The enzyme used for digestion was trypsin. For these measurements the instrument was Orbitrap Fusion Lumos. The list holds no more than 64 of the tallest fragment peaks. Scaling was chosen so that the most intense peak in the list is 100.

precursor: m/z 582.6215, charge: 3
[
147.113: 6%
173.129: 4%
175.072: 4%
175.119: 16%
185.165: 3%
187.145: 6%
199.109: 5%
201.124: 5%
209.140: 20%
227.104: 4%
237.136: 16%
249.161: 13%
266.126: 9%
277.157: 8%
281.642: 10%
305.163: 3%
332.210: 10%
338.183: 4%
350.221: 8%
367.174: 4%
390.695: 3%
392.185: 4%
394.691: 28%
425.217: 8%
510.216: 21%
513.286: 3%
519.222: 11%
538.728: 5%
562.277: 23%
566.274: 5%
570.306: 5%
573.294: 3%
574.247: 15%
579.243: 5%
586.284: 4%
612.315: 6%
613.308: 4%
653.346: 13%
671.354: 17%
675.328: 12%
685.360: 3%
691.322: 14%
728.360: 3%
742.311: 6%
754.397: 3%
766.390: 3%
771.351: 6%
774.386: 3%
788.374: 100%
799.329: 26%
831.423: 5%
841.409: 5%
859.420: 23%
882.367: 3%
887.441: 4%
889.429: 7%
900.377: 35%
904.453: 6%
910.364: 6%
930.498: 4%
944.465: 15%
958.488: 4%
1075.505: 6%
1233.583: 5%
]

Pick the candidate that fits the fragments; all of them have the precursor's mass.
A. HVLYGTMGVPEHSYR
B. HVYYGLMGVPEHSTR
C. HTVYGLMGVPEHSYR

Final answer: A, HVLYGTMGVPEHSYR. A count of matched b and y ions gives 19 for A, 2 for B and 14 for C.

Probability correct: 99%
What each peak is: 788.374: y6; 394.691: y6++; 859.420: b8; 562.277: y4; 209.140: a2; 671.354: b6; 237.136: b2; 175.119: y1; 944.465: y8; 691.322: y5; 653.346: b6-H2O; 249.161: int LY-CO; 332.210: b3-H2O; 281.642: y4++; 425.217: y3; 350.221: b3; 277.157: int LY; 771.351: y6-NH3; 1075.505: y9; 1233.583: y11; 831.423: a8; 199.109: int PE-CO; 841.409: b8-H2O; 570.306: b5; 227.104: int PE; 930.498: a9; 887.441: y7; 958.488: b9; 338.183: y2; 513.286: b4